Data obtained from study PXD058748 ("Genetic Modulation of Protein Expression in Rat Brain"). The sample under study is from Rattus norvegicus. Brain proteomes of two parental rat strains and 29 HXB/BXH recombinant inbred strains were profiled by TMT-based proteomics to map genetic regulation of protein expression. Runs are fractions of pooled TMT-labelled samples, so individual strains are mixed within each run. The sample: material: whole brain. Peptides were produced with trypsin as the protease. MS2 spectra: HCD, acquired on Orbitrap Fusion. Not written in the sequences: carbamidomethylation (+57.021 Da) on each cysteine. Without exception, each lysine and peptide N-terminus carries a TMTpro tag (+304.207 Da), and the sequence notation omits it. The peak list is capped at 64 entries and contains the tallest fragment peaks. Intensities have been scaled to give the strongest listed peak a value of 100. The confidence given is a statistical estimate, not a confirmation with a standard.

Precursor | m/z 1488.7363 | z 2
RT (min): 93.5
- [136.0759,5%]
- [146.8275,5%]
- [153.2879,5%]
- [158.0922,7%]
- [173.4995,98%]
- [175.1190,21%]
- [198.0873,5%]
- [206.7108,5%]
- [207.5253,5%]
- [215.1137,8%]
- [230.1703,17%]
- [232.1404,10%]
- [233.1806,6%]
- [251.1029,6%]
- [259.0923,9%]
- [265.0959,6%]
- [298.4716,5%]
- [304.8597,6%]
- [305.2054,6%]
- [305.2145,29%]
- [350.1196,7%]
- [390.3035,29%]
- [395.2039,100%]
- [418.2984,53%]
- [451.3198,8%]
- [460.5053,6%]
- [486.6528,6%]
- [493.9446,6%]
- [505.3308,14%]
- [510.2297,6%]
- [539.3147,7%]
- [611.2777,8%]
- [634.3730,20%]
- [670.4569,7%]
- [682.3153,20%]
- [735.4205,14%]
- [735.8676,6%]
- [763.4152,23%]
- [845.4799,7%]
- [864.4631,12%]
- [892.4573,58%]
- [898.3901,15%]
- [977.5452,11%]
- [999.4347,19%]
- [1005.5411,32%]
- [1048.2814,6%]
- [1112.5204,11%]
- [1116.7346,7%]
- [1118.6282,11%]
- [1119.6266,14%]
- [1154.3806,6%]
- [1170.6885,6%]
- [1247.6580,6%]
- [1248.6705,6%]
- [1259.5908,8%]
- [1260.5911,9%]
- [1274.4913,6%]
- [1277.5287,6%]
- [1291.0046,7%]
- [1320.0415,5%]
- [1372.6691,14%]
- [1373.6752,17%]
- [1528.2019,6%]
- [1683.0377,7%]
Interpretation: LSEEEILENQDLFLTSEATDYGR, 0.99
Theoretical neutral mass: 2975.4572 Da; Matched intensity: 68%; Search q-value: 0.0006; From protein: Reticulocalbin-2 (Rcn2, Q62703); Taxon: Rattus norvegicus; Measured neutral mass: 2975.458 Da; Order taken from the database: N9-D11, S16-E17
Interpreted peaks: 136.0759 imm(Y) | 158.0922 y1-NH3 | 175.1190 y1 | 215.1137 y2-NH3 | 232.1404 y2 | 259.0923 internal EE | 305.2145 whole tag | 390.3035 a1 | 395.2039 y3 | 418.2984 b1 | 505.3308 b2 | 510.2297 y4 | 611.2777 y5 | 634.3730 b3 | 682.3153 y6 | 735.4205 a4 | 763.4152 b4 | 864.4631 a5 | 892.4573 b5 | 898.3901 y8 | 977.5452 a6 | 999.4347 y9 | 1005.5411 b6 | 1112.5204 y10 | 1118.6282 b7 | 1119.6266 b7 isotope | 1247.6580 b8 | 1248.6705 b8 isotope | 1259.5908 y11 | 1260.5911 y11 isotope | 1372.6691 y12 | 1373.6752 y12 isotope